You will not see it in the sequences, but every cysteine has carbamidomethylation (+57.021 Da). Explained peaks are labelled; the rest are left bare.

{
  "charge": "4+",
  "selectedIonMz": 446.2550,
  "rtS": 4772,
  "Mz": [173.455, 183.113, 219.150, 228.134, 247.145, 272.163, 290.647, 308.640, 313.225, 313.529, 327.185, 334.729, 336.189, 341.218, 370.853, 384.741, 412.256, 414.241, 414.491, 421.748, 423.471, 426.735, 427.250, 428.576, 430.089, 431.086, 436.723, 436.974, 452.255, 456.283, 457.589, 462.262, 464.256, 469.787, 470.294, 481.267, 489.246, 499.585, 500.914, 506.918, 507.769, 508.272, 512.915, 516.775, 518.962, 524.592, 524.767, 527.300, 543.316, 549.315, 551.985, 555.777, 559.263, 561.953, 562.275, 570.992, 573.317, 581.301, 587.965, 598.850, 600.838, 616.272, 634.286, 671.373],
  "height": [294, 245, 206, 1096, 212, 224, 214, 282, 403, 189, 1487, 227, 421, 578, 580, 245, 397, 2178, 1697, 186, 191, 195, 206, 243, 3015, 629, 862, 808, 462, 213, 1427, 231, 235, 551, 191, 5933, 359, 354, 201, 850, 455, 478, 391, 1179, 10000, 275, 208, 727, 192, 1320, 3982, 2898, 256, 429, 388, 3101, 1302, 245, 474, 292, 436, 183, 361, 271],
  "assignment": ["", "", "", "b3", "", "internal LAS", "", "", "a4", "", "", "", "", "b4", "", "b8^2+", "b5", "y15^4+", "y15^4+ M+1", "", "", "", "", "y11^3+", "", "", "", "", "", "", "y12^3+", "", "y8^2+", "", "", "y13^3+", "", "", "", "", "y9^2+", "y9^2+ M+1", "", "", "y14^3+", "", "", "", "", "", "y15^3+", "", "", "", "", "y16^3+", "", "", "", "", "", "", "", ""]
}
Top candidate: AGVLASLRSPEAEAVRR
Assignment confidence: 0.99
Could also be: none found
Modified residues: none
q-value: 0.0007
Protein: Spectrin beta chain (Sptbn4, Q8VIE5)
Taxon: Mus musculus
Order not fixed by the main ion series: L7-R8, P10-R17

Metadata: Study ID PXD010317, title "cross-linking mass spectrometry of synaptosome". organism=Mus musculus. Cross-linking mass spectrometry with the MS-cleavable cross-linker DSSO was used to map protein-protein interactions and complex architecture in synaptosome and microsome fractions from mouse hippocampus and cerebellum. Each preparation was fractionated by strong cation exchange and the later, higher-charged fractions were analysed by LC-MS. Experimental condition: run type: fraction series; strain: C57BL/6; material: hippocampus; extract: synaptosome fraction; treatment: DSSO cross-linking; fraction: SCX fraction 19. Proteins were proteolysed with trypsin. The instrument in this experiment was LTQ Orbitrap Elite; ions were fragmented by CID.